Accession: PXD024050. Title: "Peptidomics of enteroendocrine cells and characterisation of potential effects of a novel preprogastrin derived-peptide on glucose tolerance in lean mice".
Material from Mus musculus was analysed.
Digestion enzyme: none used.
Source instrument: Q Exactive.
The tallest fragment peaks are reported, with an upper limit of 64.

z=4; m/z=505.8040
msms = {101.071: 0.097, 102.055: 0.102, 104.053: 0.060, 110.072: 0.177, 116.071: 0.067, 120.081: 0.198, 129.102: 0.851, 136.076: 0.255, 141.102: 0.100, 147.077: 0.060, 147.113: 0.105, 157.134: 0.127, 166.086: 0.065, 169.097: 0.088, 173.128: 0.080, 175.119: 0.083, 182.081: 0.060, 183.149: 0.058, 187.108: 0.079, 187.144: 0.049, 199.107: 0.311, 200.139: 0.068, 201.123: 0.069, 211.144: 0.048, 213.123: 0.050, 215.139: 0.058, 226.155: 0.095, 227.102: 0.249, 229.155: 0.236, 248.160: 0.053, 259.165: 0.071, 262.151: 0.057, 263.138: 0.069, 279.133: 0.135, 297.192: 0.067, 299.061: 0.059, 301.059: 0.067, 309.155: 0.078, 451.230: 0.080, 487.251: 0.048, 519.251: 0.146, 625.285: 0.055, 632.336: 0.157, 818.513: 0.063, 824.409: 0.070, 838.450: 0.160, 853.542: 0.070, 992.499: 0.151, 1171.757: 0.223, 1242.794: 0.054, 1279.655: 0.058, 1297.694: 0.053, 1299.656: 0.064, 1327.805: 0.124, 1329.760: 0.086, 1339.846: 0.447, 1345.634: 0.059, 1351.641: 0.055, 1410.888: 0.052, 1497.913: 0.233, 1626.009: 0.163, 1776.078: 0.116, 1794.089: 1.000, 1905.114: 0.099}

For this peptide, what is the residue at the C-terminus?
The residue is lysine (K).

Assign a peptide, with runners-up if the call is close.
PEPAKSAPAPKKGSKKAVTK
Estimated confidence: 99%
Other possibilities: none

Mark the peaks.
147.113 y1, 248.160 y2, 818.513 y8, 1171.757 y11, 1242.794 y12, 1339.846 y13, 1410.888 y14, 1497.913 y15, 1626.009 y16, 1794.089 y18, 227.102 b2, 262.151 b5^2+, 129.102 y1-H2O, 116.071 y2-NH3^2+, 201.123 y4-NH3^2+, 1776.078 y18-H2O, 1905.114 y19-H2O, 199.107 a2, 297.192 internal PAK, 102.055 Imm-E

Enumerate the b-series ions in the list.
b2 and b5.